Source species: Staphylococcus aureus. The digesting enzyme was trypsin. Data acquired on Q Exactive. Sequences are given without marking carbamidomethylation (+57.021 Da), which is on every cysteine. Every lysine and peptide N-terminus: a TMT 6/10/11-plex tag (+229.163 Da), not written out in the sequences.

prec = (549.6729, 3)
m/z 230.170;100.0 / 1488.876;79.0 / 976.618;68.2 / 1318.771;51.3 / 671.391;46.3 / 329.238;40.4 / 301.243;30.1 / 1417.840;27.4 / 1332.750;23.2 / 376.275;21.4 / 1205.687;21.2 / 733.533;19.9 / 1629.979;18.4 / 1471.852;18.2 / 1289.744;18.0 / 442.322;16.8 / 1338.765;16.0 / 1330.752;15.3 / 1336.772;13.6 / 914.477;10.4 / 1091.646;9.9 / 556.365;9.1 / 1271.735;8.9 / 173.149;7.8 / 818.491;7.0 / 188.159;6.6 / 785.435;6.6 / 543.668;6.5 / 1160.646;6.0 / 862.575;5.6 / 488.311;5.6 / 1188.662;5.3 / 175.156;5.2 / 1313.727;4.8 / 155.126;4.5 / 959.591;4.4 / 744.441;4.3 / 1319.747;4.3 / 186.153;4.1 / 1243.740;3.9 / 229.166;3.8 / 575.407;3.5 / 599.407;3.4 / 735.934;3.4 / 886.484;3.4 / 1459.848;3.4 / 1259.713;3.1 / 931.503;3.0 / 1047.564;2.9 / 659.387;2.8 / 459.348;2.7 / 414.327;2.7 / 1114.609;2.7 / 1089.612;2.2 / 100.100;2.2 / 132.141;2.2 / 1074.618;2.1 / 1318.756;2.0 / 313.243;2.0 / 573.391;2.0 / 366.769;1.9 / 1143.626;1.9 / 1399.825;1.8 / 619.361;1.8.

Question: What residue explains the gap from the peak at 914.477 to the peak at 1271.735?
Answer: The observed gap, 357.258, agrees with the residue mass of lysine (K) with a TMT 6/10/11-plex tag, 357.258.

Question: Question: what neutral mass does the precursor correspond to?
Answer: Result 1645.997 Da; calc: (m/z − 1.00728) × 3.

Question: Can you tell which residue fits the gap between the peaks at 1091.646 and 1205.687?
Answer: Delta = 114.041; match: asparagine (N) (residue mass 114.043).

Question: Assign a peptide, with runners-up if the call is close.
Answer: VLNDNEKK (confidence 99%)

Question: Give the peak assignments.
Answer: [(376.275, "y1 +K"), (733.533, "y2 +K"), (862.575, "y3 +E"), (976.618, "y4 +N"), (1091.646, "y5 +D"), (1205.687, "y6 +N"), (1318.771, "y7 +L"), (329.238, "b1 +V"), (442.322, "b2 +L"), (556.365, "b3 +N"), (671.391, "b4 +D"), (785.435, "b5 +N"), (914.477, "b6 +E"), (1271.735, "b7 +K"), (959.591, "y4-NH3"), (1074.618, "y5-NH3"), (1188.662, "y6-NH3"), (301.243, "a1"), (414.327, "a2"), (886.484, "a6"), (1243.740, "a7"), (543.668, "precursor-H2O^3"), (230.170, "tag ion")]

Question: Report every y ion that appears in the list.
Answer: y1, y2, y3, y4, y5, y6 and y7.

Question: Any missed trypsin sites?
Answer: Missed cleavages: 1; C-terminal to K7.

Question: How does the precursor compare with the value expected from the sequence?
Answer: theoretical_mz=549.6730; error=-0.2 ppm.

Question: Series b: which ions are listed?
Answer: b1, b2, b3, b4, b5, b6 and b7.